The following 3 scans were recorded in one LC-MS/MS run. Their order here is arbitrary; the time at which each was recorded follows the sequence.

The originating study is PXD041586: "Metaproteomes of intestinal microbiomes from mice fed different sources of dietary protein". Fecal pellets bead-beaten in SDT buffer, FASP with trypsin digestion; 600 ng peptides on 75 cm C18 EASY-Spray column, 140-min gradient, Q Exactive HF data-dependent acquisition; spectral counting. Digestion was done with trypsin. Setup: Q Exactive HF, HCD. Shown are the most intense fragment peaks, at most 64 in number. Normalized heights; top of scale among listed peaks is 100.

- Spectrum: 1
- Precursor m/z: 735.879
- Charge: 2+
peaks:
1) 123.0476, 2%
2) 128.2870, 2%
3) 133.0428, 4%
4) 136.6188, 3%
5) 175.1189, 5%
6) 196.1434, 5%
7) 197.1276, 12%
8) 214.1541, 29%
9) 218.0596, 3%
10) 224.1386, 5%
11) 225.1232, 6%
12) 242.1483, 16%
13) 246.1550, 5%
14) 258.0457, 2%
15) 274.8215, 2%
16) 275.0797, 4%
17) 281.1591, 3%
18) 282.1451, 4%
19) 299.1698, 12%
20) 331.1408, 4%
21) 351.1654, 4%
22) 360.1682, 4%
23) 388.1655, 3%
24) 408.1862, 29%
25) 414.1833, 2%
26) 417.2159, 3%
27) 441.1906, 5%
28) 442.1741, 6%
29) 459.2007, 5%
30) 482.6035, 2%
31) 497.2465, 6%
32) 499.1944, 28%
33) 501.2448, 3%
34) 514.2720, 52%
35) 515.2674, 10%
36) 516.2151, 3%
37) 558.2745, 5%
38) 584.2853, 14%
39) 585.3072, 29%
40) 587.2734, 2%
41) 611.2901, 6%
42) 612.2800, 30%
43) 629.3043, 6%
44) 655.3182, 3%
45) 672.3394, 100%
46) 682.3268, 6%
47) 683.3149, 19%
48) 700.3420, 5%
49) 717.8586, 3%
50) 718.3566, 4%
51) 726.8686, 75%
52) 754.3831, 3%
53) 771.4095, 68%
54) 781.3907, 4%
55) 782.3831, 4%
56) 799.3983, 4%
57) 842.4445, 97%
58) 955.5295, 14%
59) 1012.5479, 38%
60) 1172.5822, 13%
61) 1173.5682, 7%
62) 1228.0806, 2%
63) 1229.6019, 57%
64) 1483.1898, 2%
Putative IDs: {"QLGC(cam)GLAVSAPGNAR": "almost certain, 99%"}
Peak assignments:
y1+	175.1189
y2+	246.1550
y4+	417.2159
y5+	514.2720
y6+	585.3072
y7+	672.3394
y8+	771.4095
y9+	842.4445
y10+	955.5295
y11+	1012.5479
y12+	1172.5822
y13+	1229.6019
b2+	242.1483
b3+	299.1698
b4+	459.2007
b6+	629.3043
b7+	700.3420
y5-NH3+	497.2465
y7-NH3+	655.3182
y8-NH3+	754.3831
b2-H2O+	224.1386
b2-NH3+	225.1232
b3-H2O+	281.1591
b3-NH3+	282.1451
b4-H2O+	441.1906
b4-NH3+	442.1741
b5-NH3+	499.1944
b6-H2O+	611.2901
b6-NH3+	612.2800
b7-H2O+	682.3268
b7-NH3+	683.3149
b8-NH3+	782.3831
a2+	214.1541
p-H2O++	726.8686
internal-GC(cam)	218.0596
internal-GC(cam)G	275.0797
internal-LGC(cam)	331.1408
internal-LGC(cam)G	388.1655
imm. C(cam)	133.0428
Recorded at 57.8 min

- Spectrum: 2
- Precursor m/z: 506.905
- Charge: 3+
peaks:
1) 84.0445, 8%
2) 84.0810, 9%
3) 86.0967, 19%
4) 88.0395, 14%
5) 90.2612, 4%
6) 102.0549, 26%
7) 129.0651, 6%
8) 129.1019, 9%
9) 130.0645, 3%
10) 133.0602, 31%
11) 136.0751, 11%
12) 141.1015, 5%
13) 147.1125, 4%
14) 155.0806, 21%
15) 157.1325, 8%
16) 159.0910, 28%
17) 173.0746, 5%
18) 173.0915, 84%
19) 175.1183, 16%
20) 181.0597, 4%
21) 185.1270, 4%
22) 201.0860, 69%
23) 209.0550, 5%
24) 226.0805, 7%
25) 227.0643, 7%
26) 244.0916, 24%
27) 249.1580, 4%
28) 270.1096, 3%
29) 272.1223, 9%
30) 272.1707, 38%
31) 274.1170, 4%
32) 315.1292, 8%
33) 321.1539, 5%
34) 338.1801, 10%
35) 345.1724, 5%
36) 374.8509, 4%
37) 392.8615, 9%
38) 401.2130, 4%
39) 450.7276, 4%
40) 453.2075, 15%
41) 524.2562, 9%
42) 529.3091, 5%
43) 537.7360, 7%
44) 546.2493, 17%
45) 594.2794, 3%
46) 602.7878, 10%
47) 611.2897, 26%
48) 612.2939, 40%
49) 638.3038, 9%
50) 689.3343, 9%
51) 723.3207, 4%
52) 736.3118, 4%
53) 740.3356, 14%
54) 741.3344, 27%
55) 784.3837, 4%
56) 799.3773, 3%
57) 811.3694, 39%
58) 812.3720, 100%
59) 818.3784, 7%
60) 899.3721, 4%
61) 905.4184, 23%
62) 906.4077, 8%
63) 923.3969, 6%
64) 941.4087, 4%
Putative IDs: {"DQALWSEC(cam)KEPR": "almost certain, 99%"}
Peak assignments:
y1+	175.1183
y2+	272.1707
y3+	401.2130
y4+	529.3091
y5+	689.3343
y5++	345.1724
y6+	818.3784
y7+	905.4184
y7++	453.2075
y8++	546.2493
y9++	602.7878
y10++	638.3038
b2+	244.0916
b3+	315.1292
y8-NH3++	537.7360
y9-NH3++	594.2794
b2-H2O+	226.0805
b2-NH3+	227.0643
a1+	88.0395
internal-AL-CO	157.1325
internal-AL	185.1270
internal-WS	274.1170
imm. E-H2O	84.0445
imm. K-NH3	84.0810
imm. L/I	86.0967
imm. E	102.0549
imm. W	159.0910
Recorded at 46.9 min

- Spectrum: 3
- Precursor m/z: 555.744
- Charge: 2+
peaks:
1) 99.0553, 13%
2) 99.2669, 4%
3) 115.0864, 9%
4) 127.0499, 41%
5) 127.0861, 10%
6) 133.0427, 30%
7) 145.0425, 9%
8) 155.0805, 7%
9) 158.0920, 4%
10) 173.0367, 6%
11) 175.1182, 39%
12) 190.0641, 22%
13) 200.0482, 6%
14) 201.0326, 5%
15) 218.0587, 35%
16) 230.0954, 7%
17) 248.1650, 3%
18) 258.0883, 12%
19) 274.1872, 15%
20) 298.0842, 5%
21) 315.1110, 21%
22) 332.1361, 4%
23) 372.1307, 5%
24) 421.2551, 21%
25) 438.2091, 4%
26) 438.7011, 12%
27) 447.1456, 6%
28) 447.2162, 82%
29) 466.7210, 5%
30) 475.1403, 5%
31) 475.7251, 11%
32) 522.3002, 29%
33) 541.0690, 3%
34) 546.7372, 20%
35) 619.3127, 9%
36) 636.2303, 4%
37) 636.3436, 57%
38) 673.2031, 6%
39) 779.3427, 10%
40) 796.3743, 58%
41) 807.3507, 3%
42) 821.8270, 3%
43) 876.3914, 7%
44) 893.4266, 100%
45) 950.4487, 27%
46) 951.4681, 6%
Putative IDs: {"C(cam)GPC(cam)NTFVR": "almost certain, 99%"}
Peak assignments:
y1+	175.1182
y2+	274.1872
y3+	421.2551
y4+	522.3002
y5+	636.3436
y6+	796.3743
y7+	893.4266
y7++	447.2162
y8+	950.4487
y8++	475.7251
b2+	218.0587
b3+	315.1110
b4+	475.1403
y1-NH3+	158.0920
y5-NH3+	619.3127
y6-NH3+	779.3427
y7-H2O++	438.2091
y7-NH3++	438.7011
y8-H2O++	466.7210
b2-H2O+	200.0482
b6-NH3+	673.2031
a1+	133.0427
a2+	190.0641
a4+	447.1456
p-H2O++	546.7372
internal-GP-CO	127.0861
internal-GP	155.0805
internal-PC(cam)-CO	230.0954
internal-PC(cam)	258.0883
internal-PC(cam)N	372.1307
Recorded at 42.2 min